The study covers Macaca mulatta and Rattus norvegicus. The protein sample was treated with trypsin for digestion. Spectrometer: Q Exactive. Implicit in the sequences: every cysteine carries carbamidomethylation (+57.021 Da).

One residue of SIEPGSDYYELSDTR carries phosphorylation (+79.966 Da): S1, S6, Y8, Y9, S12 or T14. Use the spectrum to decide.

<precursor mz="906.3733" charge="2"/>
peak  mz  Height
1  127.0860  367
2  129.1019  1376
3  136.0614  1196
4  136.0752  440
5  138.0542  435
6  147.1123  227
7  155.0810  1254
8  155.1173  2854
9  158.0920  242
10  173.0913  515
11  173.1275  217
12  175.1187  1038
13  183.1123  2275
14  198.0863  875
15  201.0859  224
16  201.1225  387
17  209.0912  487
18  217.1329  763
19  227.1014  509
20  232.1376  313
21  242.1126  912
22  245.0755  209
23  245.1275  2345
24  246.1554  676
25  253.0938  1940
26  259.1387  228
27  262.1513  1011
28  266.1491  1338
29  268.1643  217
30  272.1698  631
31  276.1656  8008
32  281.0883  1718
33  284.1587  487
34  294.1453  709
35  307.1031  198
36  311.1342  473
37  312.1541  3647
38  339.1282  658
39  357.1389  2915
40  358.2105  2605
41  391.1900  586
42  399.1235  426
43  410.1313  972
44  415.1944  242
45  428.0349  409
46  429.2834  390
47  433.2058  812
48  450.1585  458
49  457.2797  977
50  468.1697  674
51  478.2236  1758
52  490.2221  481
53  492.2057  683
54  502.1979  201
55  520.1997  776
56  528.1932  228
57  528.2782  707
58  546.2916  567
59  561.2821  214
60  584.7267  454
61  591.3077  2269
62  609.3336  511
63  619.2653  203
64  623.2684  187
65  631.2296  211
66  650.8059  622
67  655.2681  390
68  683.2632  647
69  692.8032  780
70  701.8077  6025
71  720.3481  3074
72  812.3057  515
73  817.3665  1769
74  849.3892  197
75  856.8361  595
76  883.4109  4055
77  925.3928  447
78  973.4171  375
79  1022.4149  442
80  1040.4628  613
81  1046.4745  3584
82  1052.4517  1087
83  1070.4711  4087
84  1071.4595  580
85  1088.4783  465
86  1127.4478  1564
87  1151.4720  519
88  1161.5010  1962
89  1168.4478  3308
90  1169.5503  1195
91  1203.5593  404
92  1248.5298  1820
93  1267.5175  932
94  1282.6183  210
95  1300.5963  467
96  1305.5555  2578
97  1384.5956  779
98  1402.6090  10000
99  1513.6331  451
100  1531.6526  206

The modification sits at S1, so the peptide is S(+79.97)IEPGSDYYELSDTR. It is S1, and not S6, that fits y12²⁺ at 701.8077, y11 at 1305.5555 and y12 at 1402.6090. Agreement with y12²⁺ at 701.8077, y8 at 1046.4745 and y12 at 1402.6090 is found for S1 but not for Y8. The assignment to S1 agrees with y12²⁺ at 701.8077, y7 at 883.4109 and y12 at 1402.6090, while the assignment to Y9 does not.

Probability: 0.99
Peak assignments:
  127.0860 int PG-CO
  136.0752 imm. Y
  155.0810 int PG
  158.0920 y1-NH3
  173.1275 int LS-CO
  175.1187 y1
  183.1123 b2-H3PO4
  201.1225 int LS
  209.0912 int EP-H2O
  227.1014 int EP
  242.1126 int PGS
  253.0938 a2
  259.1387 y2-NH3
  276.1656 y2
  281.0883 b2
  312.1541 b3-H3PO4
  357.1389 int PGSD
  391.1900 y3
  410.1313 b3
  433.2058 y7-H2O²⁺
  478.2236 y4
  520.1997 int PGSDY
  591.3077 y5
  683.2632 int PGSDYY
  692.8032 y12-H2O²⁺
  701.8077 y12²⁺
  720.3481 y6
  883.4109 y7
  1046.4745 y8
  1161.5010 y9
  1248.5298 y10
  1305.5555 y11
  1384.5956 y12-H2O
  1402.6090 y12
  1513.6331 y13-H2O
  1531.6526 y13